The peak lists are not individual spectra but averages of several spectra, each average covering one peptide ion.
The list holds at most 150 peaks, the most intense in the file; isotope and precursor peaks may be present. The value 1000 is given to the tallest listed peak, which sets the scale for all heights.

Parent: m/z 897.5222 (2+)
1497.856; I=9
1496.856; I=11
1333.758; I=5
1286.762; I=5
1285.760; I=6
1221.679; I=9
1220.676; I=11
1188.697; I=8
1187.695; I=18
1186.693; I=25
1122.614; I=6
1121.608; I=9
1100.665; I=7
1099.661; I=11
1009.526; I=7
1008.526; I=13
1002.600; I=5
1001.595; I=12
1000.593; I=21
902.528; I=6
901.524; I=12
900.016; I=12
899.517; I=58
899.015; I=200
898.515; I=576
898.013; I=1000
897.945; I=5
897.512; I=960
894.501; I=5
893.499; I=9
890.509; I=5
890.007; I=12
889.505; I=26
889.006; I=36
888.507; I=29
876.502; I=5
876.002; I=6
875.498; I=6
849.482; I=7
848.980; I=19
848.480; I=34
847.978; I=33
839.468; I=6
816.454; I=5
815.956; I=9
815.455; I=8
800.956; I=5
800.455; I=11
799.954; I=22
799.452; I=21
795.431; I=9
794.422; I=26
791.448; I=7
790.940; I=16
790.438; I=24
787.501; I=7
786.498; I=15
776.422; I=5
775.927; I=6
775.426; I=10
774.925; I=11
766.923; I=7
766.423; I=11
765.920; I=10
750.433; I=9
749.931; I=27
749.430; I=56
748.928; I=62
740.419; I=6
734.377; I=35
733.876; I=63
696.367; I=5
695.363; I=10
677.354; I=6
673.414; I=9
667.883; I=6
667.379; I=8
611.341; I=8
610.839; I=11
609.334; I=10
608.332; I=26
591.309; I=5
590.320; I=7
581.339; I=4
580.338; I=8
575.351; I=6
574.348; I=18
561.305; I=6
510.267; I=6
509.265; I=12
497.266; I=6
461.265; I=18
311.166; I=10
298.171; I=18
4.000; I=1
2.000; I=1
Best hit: VPTPNVSVVDLVINTVK (prob. 0.99)
Mods: none
Formula: C81H140N20O25
Theoretical neutral mass: 1793.0299 Da
Share of listed intensity explained: 90%
Bonds covered: 12 of 16
Fragment matches: 298.17 is b_3 | 311.17 is int(PNV) | 461.27 is y_4 | 497.27 is int(PNVSV) | 509.27 is b_5 | 510.27 is b_5 isotope | 574.35 is y_5 | 575.35 is y_5 isotope | 580.34 is a_6 | 581.34 is a_6 isotope | 590.32 is b_6-H2O | 591.31 is b_6-NH3 | 608.33 is b_6 | 609.33 is b_6 isotope | 667.38 is a_7 | 673.41 is y_6 | 677.35 is b_7-H2O | 695.36 is b_7 | 696.37 is b_7 isotope | 740.42 is y_14-NH3++ | 748.93 is y_14++ | 749.43 is y_14++ isotope | 749.93 is y_14++ 2nd isotope | 750.43 is y_14++ 3rd isotope | 786.50 is y_7 | 787.50 is y_7 isotope | 799.45 is y_15++ | 799.95 is y_15++ isotope | 800.46 is y_15++ 2nd isotope | 800.96 is y_15++ 3rd isotope | 839.47 is y_16-NH3++ | 847.98 is y_16++ | 848.48 is y_16++ isotope | 848.98 is y_16++ 2nd isotope | 849.48 is y_16++ 3rd isotope | 888.51 is prec-H2O++ | 889.01 is prec-NH3++ | 889.51 is prec-NH3++ isotope | 890.01 is prec-NH3++ 2nd isotope | 890.51 is prec-NH3++ 3rd isotope | 893.50 is b_9 | 894.50 is b_9 isotope | 897.51 is prec++ | 898.01 is prec++ isotope | 898.52 is prec++ 2nd isotope | 899.02 is prec++ 3rd isotope | 901.52 is y_8 | 902.53 is y_8 isotope | 1000.59 is y_9 | 1001.60 is y_9 isotope | 1002.60 is y_9 2nd isotope | 1008.53 is b_10 | 1009.53 is b_10 isotope | 1099.66 is y_10 | 1100.67 is y_10 isotope | 1121.61 is b_11 | 1122.61 is b_11 isotope | 1186.69 is y_11 | 1187.70 is y_11 isotope | 1188.70 is y_11 2nd isotope | 1220.68 is b_12 | 1221.68 is b_12 isotope | 1285.76 is y_12 | 1286.76 is y_12 isotope | 1333.76 is b_13 | 1496.86 is y_14 | 1497.86 is y_14 isotope

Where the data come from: organism=Zea mays. Spectra were acquired by CID fragmentation.